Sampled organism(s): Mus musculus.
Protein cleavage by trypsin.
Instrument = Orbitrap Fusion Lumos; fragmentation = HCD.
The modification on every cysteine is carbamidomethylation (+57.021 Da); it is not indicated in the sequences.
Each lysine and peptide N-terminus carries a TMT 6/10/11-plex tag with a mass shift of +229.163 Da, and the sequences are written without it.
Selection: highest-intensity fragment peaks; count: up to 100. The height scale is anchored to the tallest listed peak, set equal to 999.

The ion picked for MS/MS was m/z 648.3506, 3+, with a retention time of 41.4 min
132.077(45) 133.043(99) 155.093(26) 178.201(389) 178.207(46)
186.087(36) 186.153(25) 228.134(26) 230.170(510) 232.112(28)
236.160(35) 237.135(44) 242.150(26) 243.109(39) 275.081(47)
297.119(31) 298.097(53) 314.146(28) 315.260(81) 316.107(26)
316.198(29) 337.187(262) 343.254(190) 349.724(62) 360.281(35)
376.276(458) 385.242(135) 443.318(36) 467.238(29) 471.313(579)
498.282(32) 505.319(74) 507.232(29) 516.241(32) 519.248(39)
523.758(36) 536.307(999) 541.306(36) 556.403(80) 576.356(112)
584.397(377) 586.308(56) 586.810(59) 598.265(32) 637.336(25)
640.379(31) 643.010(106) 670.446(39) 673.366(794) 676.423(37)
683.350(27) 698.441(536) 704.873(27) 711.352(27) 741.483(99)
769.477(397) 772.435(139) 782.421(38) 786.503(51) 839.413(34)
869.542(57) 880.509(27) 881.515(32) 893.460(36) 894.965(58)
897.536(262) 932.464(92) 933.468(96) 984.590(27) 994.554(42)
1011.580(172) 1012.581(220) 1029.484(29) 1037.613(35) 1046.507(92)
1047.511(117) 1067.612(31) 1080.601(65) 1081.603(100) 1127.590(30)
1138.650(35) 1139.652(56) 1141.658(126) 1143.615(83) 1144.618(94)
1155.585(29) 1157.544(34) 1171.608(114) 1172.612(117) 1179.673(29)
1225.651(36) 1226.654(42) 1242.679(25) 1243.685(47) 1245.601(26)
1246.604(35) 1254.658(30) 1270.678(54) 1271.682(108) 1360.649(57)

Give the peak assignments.
376.276,y1
536.307,y2
673.366,y3
337.187,y3++
772.435,y4
932.464,y5
1046.507,y6
523.758,y6++
1245.601,y8
343.254,b1
471.313,b2
584.397,b3
698.441,b4
769.477,b5
897.536,b6
1011.580,b7
1171.608,b8
1270.678,b9
1029.484,y6-NH3
1157.544,y7-NH3
880.509,b6-NH3
994.554,b7-NH3
315.260,a1
443.318,a2
556.403,a3
670.446,a4
741.483,a5
869.542,a6
1143.615,a8
1242.679,a9
186.087,int. NA
228.134,int. IN
237.135,int. VH
242.150,int. QI
243.109,int. QN
275.081,int. NC
298.097,int. HC
314.146,int. NAQ
133.043,imm(C(cam))
230.170,cleaved tag
933.468,y5 isotope
1047.511,y6 isotope
1144.618,a8 isotope
1172.612,b8 isotope
1246.604,y8 isotope

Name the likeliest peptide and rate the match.
LQINAQNCVHCK
Assignment confidence: 99%
Competing matches: n/a